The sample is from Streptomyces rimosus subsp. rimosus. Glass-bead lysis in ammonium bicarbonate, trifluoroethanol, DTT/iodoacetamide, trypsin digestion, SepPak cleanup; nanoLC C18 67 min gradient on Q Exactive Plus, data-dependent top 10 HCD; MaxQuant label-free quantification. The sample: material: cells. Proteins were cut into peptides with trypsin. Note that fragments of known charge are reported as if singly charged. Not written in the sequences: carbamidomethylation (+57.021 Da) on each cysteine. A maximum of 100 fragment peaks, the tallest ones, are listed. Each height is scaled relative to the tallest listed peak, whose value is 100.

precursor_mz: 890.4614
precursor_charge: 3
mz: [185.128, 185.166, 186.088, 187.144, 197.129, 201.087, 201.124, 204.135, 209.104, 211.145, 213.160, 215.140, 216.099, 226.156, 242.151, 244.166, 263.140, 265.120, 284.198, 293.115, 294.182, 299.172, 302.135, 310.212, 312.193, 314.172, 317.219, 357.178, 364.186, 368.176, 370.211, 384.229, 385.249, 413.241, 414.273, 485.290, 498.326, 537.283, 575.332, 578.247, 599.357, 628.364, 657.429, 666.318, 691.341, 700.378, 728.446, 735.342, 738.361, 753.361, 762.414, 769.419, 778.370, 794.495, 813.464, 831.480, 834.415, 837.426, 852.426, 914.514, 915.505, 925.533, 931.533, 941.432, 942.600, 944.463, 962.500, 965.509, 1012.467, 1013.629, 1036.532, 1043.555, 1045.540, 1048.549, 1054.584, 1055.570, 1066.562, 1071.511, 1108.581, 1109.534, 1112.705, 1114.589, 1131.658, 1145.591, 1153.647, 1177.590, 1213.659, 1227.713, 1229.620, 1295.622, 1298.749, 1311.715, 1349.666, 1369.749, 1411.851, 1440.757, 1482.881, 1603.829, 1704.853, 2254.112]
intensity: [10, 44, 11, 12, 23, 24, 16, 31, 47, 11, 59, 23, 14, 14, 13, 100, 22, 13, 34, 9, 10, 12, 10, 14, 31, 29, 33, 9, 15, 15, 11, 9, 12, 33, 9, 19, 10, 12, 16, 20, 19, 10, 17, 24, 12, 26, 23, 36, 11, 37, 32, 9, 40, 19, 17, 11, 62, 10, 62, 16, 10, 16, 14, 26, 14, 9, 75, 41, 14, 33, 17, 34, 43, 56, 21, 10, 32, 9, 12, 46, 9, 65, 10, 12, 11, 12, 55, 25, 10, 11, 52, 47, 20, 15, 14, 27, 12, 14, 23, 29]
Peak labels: 1114.589 -> y20-18^2, 834.415 -> b8-18, 852.426 -> b8, 1048.549 -> b10-18, 209.104 -> b2, 1311.715 -> y12, 965.509 -> b9, 753.361 -> b7, 735.342 -> b7-18, 317.219 -> y3, 1066.562 -> b10, 204.135 -> y2, 2254.112 -> b20, 1440.757 -> y13, 666.318 -> b6, 1704.853 -> y15, 1054.584 -> y9, 794.495 -> y7, 657.429 -> y6, 925.533 -> y8, 368.176 -> b7-18^2, 1603.829 -> y14, 537.283 -> b5, 1153.647 -> y10, 1229.620 -> b11, 357.178 -> int. NLE
Suggested sequence: HATNLESVLTYEGTVEMHQLVLGK (prob. 0.99)
Chemical formula: C117H189N31O38S
Calculated monoisotopic mass: 2668.3531 Da
Share of listed intensity explained: 34%
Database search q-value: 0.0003
Source protein: Acyl-CoA dehydrogenase (mmgC13, A0ABY3ZAT9)
Position in protein: 366-389
Taxon: Streptomyces rimosus
Precursor neutral mass: 2668.362 Da